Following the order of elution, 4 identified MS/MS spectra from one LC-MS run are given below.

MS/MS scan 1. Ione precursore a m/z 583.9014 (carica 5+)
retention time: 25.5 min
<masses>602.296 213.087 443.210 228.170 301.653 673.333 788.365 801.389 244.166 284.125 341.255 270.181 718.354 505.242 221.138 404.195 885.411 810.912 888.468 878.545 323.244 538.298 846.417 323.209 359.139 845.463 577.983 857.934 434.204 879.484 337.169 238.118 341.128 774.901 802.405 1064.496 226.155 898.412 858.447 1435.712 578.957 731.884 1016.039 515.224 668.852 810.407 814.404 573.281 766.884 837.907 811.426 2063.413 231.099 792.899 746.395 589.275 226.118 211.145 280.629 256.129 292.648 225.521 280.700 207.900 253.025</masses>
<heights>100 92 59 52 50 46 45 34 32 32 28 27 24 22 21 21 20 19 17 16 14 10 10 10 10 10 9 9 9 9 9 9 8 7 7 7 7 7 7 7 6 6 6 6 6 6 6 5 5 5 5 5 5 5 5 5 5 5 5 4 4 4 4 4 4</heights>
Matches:
* VKLPPKSQPPEKTEESPSAPDAPTC(cam)PK | 90%
Mods: carbamidomethylation on C25; Error: -1.4 ppm; Matched intensity: 69%; Bonds covered: 10 of 26
Labelled peaks:
y2 244.166
y3 404.195
y4 505.242
y5 602.296
y5^2+ 301.653
y6 673.333
y6^2+ 337.169
y7 788.365
y8 885.411
y8^2+ 443.210
b2 228.170
b3 341.255
b8 878.545
b19^2+ 1016.039
y2-H2O 226.155
y5-H2O^2+ 292.648
y8-H2O^2+ 434.204
b2-NH3 211.145
b3-H2O 323.244
int PD 213.087
int QP 226.118
int TE 231.099
int PSA-H2O 238.118
int PSA 256.129
int APD 284.125
int PPK 323.209
int PTC(cam)-H2O 341.128
int PTC(cam) 359.139
int PPKSQ 538.298

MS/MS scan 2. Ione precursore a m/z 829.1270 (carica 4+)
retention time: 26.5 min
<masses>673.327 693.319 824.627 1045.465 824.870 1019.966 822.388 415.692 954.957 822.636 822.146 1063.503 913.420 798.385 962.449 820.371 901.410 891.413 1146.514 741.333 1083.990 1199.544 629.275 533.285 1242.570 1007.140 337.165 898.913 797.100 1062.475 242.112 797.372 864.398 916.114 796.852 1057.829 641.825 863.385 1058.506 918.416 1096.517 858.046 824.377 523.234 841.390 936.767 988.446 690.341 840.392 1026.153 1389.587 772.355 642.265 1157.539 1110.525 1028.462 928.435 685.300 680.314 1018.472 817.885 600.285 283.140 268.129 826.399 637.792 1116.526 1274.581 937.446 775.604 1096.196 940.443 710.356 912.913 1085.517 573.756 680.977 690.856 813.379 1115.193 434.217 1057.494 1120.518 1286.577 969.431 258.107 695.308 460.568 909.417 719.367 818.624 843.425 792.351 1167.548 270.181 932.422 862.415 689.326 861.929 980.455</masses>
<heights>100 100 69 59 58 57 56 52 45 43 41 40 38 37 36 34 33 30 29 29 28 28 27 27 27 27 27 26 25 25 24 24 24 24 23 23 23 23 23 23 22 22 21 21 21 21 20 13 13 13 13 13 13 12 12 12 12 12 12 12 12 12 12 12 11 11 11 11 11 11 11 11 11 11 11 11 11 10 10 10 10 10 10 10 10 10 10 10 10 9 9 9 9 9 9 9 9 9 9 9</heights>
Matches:
* KSC(cam)EHVVC(cam)PRPQSC(cam)VVDQTGSAHC(cam)VVC(cam)R isolated at M+1 | 90%
Mods: carbamidomethylation on C3, carbamidomethylation on C8, carbamidomethylation on C14, carbamidomethylation on C24 and carbamidomethylation on C27; Matched intensity: 46%; Bonds covered: 17 of 27
Labelled peaks:
y3 434.217
y4 533.285
y5 693.319
y6^2+ 415.692
y7 901.410
y8 988.446
y9 1045.465
y9^2+ 523.234
y10 1146.514
y10^2+ 573.756
y11 1274.581
y11^2+ 637.792
y12 1389.587
y12^2+ 695.308
y22^2+ 1286.577
y22^3+ 858.046
y24^3+ 936.767
y27^4+ 796.852
b5 642.265
b6 741.333
b7 840.392
b14^2+ 863.385
b15^2+ 912.913
b16^2+ 962.449
b17^2+ 1019.966
b17^3+ 680.314
b18^2+ 1083.990
y11-NH3^2+ 629.275
b7-H2O 822.388
precursor-H2O^4+ 824.377
precursor-NH3^4+ 824.627
y27^4+ isotope 797.100
precursor-NH3^4+ isotope 824.870
b7 isotope 841.390
b15^2+ isotope 913.420

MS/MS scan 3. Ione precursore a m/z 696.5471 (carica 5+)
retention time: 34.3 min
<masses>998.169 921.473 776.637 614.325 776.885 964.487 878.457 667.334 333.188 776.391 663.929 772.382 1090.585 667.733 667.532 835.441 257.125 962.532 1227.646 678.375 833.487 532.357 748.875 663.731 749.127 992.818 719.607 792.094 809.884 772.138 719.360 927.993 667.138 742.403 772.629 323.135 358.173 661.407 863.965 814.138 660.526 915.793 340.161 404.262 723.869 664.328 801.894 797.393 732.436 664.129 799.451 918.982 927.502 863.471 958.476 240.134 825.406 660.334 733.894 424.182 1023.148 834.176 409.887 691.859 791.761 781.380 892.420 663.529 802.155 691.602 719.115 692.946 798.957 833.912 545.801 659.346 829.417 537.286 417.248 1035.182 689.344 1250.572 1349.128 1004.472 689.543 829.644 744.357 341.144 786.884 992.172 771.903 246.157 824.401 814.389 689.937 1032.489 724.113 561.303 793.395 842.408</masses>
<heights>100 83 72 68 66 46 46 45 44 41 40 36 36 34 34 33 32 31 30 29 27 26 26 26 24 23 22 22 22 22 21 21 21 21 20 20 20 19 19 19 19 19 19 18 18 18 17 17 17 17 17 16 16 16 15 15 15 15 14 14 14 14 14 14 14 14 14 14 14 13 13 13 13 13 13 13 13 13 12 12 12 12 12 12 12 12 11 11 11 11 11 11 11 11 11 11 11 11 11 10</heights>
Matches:
* GAQTQTEEEMTRYVQELQKHQETAEKTKR isolated at M+1 | 90%
Mods: none; Matched intensity: 40%; Bonds covered: 21 of 28
Labelled peaks:
y3 404.262
y4 532.357
y5 661.407
y6 732.436
y7 833.487
y7^2+ 417.248
y8 962.532
y9 1090.585
y9^2+ 545.801
y10 1227.646
y10^2+ 614.325
y10^3+ 409.887
y11^2+ 678.375
y12^2+ 742.403
y13^2+ 798.957
y14^2+ 863.471
y15^2+ 927.502
y19^3+ 791.761
y20^3+ 835.441
y21^3+ 878.457
y22^3+ 921.473
y23^3+ 964.487
y24^3+ 998.169
b3 257.125
b4 358.173
y9-NH3^2+ 537.286
y12-NH3^2+ 733.894
y15-NH3^2+ 918.982
b4-H2O 340.161
b4-NH3 341.144
precursor-NH3^5+ 692.946
y19^3+ isotope 792.094

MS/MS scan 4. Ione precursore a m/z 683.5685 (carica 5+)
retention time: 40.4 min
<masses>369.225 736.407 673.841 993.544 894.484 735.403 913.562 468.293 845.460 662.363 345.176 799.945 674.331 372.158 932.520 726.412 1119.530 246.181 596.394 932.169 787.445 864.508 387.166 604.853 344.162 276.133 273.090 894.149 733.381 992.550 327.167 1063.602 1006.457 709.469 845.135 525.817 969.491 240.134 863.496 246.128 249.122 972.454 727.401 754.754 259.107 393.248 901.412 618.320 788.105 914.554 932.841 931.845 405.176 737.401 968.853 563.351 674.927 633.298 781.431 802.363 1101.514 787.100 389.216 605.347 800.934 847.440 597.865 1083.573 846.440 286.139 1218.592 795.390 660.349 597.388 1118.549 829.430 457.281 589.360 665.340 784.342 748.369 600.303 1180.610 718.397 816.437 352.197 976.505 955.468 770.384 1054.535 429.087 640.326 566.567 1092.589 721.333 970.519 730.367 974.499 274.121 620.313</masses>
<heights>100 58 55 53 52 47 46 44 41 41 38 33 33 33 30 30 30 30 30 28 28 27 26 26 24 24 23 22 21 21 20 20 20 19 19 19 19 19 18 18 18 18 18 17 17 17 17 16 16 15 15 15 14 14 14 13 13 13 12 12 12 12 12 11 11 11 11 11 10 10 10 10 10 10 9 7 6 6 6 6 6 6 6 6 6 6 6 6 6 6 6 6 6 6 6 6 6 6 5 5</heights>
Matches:
* SKEFQLFSSPHGKDLLFKDSAHGFLKVPPR isolated at M+1 | 90%
Mods: none; Matched intensity: 36%; Bonds covered: 16 of 29
Labelled peaks:
y3 369.225
y4 468.293
y5 596.394
y6 709.469
y8 913.562
y8^2+ 457.281
y9^2+ 525.817
y11^2+ 604.853
y12^2+ 662.363
y13^2+ 726.412
y14^2+ 799.945
y20^3+ 754.754
y21^3+ 787.100
y23^3+ 845.135
y24^3+ 894.149
y25^3+ 931.845
b3 345.176
b5 620.313
b6 733.381
b9 1054.535
y3-NH3 352.197
b3-H2O 327.167
int EFQ-H2O 387.166
int FQL 389.216
int EFQ 405.176
y24^3+ isotope 894.484

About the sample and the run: The sample analysed here came from Homo sapiens. Sample details: strain: primary adipose-derived stem cells; medium: StemPro E8 serum- and albumin-free medium; time: 24 h preconditioning; method: nanoUPLC C18 reversed phase, Q Exactive Plus, positive mode, label-free. Peptides were produced with trypsin as the protease. Note that fragmentation was by HCD.